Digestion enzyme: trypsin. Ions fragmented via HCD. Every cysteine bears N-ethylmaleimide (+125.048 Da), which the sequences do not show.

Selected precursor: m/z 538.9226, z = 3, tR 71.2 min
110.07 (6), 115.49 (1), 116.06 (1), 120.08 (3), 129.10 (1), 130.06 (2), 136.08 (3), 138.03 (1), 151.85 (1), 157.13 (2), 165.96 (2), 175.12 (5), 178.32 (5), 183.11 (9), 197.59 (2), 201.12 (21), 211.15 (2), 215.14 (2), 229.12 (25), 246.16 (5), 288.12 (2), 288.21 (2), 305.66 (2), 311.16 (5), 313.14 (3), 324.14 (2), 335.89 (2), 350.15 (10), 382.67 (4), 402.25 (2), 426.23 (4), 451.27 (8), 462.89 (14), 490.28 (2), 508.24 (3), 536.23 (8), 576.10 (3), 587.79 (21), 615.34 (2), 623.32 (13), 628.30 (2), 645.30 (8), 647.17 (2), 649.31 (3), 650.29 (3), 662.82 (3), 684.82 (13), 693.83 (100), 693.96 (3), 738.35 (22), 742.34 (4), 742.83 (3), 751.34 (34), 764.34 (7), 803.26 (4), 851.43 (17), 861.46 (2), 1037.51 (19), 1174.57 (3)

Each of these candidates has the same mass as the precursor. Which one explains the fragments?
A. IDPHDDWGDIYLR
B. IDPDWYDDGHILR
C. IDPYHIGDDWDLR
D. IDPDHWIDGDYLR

D, sequence IDPDHWIDGDYLR.

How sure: confident
Ion assignments: y(11)(2+) at 693.83; y(12)(2+) at 751.34; b(2) at 229.12; y(6) at 738.35; a(2) at 201.12; y(9)(2+) at 587.79; y(8) at 1037.51; y(7) at 851.43; y(11)(3+) at 462.89; y(5) at 623.32; y(11)-H2O(2+) at 684.82; int(PDH) at 350.15; y(10)(2+) at 645.30; int(PDHW) at 536.23; y(3) at 451.27; b(6) at 764.34; Imm-H at 110.07; y(1) at 175.12; b(6)(2+) at 382.67; y(12)-H2O(2+) at 742.34; int(PDHWI) at 649.31; y(9) at 1174.57; Imm-Y at 136.08; y(12)-NH3(2+) at 742.83; y(2) at 288.21